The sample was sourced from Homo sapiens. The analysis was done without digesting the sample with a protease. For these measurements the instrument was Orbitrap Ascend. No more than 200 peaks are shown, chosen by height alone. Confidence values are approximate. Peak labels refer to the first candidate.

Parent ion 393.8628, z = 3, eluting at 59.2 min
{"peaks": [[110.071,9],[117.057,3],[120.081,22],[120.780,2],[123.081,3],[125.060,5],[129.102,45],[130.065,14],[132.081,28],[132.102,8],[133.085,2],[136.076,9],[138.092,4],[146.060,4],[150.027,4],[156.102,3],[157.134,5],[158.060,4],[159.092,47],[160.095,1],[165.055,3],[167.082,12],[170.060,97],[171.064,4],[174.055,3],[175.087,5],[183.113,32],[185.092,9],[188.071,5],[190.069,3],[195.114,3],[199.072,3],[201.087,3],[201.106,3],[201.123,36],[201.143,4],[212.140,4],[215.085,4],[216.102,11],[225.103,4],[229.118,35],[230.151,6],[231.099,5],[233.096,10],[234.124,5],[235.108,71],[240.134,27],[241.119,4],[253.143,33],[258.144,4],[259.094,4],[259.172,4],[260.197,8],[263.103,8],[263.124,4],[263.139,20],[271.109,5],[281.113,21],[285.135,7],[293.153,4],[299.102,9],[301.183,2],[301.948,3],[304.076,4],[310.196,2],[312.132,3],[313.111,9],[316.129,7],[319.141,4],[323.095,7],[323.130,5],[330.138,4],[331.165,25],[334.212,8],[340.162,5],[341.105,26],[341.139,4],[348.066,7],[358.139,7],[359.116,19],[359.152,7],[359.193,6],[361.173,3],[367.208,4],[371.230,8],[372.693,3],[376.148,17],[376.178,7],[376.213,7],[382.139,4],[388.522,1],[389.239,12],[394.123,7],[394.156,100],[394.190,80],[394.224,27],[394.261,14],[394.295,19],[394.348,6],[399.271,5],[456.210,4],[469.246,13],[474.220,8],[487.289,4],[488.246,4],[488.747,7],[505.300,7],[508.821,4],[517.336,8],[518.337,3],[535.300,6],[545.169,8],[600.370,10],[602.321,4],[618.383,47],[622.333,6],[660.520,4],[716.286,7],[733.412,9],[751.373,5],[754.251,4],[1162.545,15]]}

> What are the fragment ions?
{"132.102": "y1", "260.197": "y2", "389.239": "y3", "517.336": "y4", "259.172": "y4++", "618.383": "y5", "733.412": "y6", "367.208": "y6++", "316.129": "b2", "371.230": "y3-H2O", "600.370": "y5-H2O", "301.183": "y5-NH3++", "488.246": "y8-H2O++", "159.092": "imm. W", "160.095": "imm. W isotope", "518.337": "y4 isotope"}

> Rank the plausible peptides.
WEMDTKEKL, probability 99%